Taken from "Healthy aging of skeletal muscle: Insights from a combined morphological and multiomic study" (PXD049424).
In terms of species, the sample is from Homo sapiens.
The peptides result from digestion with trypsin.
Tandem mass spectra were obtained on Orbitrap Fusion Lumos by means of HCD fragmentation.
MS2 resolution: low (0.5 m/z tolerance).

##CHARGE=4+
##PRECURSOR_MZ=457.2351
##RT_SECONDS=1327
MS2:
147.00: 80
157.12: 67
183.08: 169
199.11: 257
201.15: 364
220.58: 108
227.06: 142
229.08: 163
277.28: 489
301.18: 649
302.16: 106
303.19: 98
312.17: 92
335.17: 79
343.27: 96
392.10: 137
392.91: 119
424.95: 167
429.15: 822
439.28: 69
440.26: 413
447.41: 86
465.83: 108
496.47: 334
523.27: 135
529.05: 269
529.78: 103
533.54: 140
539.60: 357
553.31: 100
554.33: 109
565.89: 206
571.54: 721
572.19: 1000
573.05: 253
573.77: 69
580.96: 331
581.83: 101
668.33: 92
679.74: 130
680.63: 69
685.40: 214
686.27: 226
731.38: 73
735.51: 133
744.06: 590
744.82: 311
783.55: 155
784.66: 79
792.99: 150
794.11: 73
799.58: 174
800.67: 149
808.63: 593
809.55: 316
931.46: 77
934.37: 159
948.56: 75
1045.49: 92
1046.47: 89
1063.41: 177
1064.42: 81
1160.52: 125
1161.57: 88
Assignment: IPEGERVDFDDIHRK - firm
Modifications: none
Elemental formula: C79H124N24O26
Monoisotopic mass: 1824.9119 Da
Share of listed intensity explained: 30%
Backbone bonds with an ion: 9 of 14
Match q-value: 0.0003
Species: Homo sapiens
Order not fixed by the main ion series: I1-P2, G4-V7, H13-R14
Annotation:
* 147.00 = y1
* 183.08 = a2
* 277.28 = y4++
* 312.17 = a3
* 335.17 = y5++
* 440.26 = y3
* 465.83 = y7++
* 496.47 = y12+++
* 523.27 = y8++
* 539.60 = y13+++
* 553.31 = y4
* 668.33 = y5
* 744.06 = y12++
* 783.55 = y6
* 784.66 = y6 13C
* 799.58 = y13-H2O++
* 808.63 = y13++
* 1045.49 = y8